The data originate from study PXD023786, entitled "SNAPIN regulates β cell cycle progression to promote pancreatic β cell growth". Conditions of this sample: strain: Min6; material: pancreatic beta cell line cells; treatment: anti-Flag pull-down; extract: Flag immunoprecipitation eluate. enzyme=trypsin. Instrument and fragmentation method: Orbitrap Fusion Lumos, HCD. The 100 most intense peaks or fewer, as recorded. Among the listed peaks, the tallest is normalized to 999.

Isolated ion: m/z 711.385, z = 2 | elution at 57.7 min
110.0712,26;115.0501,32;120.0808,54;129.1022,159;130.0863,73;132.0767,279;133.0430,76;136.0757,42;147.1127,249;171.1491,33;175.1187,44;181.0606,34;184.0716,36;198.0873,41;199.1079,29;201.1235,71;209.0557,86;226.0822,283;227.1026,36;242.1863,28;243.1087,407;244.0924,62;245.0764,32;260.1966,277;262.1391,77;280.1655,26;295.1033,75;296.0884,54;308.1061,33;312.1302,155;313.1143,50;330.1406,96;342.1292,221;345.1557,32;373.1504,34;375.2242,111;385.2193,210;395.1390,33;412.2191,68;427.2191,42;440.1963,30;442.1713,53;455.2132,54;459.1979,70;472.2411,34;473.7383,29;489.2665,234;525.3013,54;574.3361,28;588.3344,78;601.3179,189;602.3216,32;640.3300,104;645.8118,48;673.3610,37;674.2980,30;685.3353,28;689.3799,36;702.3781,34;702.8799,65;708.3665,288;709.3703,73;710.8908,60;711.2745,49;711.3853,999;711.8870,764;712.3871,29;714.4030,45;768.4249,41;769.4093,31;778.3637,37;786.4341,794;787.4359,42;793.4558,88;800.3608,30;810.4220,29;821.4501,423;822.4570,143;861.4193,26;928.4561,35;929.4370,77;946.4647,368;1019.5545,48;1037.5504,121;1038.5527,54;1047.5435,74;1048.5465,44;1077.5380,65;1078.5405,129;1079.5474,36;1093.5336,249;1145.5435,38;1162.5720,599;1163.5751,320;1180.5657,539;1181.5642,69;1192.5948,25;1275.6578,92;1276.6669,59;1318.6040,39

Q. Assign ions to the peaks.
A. {"129.1022": "y1-H2O", "130.0863": "y1-NH3", "147.1127": "y1", "242.1863": "y2-H2O", "260.1966": "y2", "342.1292": "internal PED", "375.2242": "y3", "385.2193": "b3", "455.2132": "internal LPED", "601.3179": "y5", "602.3216": "y5 iso1", "702.3781": "precursor-H2O²⁺", "708.3665": "b6", "709.3703": "b6 iso1", "711.3853": "precursor²⁺", "711.8870": "precursor²⁺ iso1", "712.3871": "precursor²⁺ iso2", "714.4030": "y6", "793.4558": "a7", "821.4501": "b7", "822.4570": "b7 iso1", "1019.5545": "a9", "1037.5504": "y9", "1038.5527": "y9 iso1", "1047.5435": "b9", "1048.5465": "b9 iso1", "1145.5435": "b10-NH3", "1162.5720": "b10", "1163.5751": "b10 iso1", "1275.6578": "b11", "1276.6669": "b11 iso1"}

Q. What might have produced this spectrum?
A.
1) RVEPPELPEDLK, 0.99
Looks chimeric with: NQSFC[Carbamidomethyl]PTVNLDK [z=2] - b2 243.1087, y2 262.1391, b3 330.1406, y4 489.2665, y5 588.3344, y6 689.3799, y7 786.4341, y8 946.4647, y9 1093.5336, y10 1180.5657